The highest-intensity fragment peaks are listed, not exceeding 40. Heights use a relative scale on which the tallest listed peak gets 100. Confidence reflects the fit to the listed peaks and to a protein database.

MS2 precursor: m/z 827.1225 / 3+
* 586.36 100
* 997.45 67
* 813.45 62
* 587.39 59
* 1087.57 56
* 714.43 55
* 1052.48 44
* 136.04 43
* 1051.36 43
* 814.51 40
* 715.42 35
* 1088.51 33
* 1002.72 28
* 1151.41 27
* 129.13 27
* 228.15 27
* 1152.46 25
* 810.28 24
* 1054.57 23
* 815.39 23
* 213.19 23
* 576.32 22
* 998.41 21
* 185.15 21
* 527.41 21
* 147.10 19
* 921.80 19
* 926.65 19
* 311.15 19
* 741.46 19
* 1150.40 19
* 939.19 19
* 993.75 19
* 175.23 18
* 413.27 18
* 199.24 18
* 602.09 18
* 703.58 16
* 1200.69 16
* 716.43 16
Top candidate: HLQLLGYQVVQIPYHEIGMLK, very likely
Chemical formula: C116H183N29O29S
Calculated monoisotopic mass: 2478.3457 Da
Precursor mass error: -0.0 ppm
Intensity explained: 37%
Bonds covered: 7 of 20
Source protein: FAST kinase domain-containing protein 3, mitochondrial (FASTKD3, Q14CZ7)
Measured neutral mass: 2478.346 Da
Order not fixed by the main ion series: H1-Q3, L4-Y7, Q8-V9, P13-L20
Fragment matches:
* 586.36 100 ?
* 997.45 67 ?
* 813.45 62 ?
* 587.39 59 ?
* 1087.57 56 y9
* 714.43 55 y12^2
* 1052.48 44 b9
* 136.04 43 imm(Y)
* 1051.36 43 y18^2
* 814.51 40 ?
* 715.42 35 ?
* 1088.51 33 y9 M+1
* 1002.72 28 ?
* 1151.41 27 b10
* 129.13 27 y1-18
* 228.15 27 ?
* 1152.46 25 b10 M+1
* 810.28 24 y7-17
* 1054.57 23 ?
* 815.39 23 ?
* 213.19 23 ?
* 576.32 22 b10^2
* 998.41 21 ?
* 185.15 21 ?
* 527.41 21 ?
* 147.10 19 y1
* 921.80 19 ?
* 926.65 19 ?
* 311.15 19 ?
* 741.46 19 ?
* 1150.40 19 ?
* 939.19 19 ?
* 993.75 19 ?
* 175.23 18 ?
* 413.27 18 b7^2
* 199.24 18 ?
* 602.09 18 ?
* 703.58 16 ?
* 1200.69 16 y10
* 716.43 16 ?

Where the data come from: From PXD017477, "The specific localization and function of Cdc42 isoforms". The sample originates from Homo sapiens. Experimental condition: strain: HEK; material: cell lysate; extract: GFP-Trap immunoprecipitation, on-bead trypsin/LysC digest; time: 2 days after transfection. Digestion of the proteins employed trypsin. Spectra were acquired by HCD fragmentation; the instrument was Orbitrap Fusion. Expect fragment mass errors of up to 0.5 m/z.